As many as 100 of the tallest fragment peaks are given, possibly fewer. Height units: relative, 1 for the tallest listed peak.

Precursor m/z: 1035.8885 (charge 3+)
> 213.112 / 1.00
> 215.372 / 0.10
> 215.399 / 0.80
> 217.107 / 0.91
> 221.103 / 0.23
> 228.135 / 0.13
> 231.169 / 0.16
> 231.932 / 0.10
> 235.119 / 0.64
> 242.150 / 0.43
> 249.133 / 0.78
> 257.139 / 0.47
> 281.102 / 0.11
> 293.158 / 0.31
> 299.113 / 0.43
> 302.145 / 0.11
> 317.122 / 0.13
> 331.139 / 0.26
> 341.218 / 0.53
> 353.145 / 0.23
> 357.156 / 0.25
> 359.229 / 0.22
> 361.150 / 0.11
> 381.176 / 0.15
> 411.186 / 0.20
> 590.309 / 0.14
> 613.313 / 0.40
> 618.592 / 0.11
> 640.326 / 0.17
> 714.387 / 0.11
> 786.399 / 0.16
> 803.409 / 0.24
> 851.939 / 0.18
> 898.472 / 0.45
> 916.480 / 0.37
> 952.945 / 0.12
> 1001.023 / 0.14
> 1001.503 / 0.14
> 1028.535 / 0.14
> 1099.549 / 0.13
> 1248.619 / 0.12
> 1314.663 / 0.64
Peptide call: VPSMLSTSLPTEALQFLQGYLQAATVQLV, probability 60%
Neutral mass: 3104.644 Da
Fragment annotation:
y2+ 231.17
y3-H2O+ 341.22
y3+ 359.23
b9-H2O+ 898.47
b9+ 916.48
b13+ 1314.66

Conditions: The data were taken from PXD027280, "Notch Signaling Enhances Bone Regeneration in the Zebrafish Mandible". Sample origin: Danio rerio. Homogenized mandible tissue protein (200 µg) digested by FASP with LysC and trypsin, C18 desalted; nanoUPLC 180 min reversed-phase gradient on Q Exactive HF, positive ESI, Top15 data-dependent HCD. Sample conditions: material: regenerating mandible tissue. For digestion, trypsin was used. The instrument in this experiment was Q Exactive HF. The software merged each recognised isotope cluster into one peak at charge 1.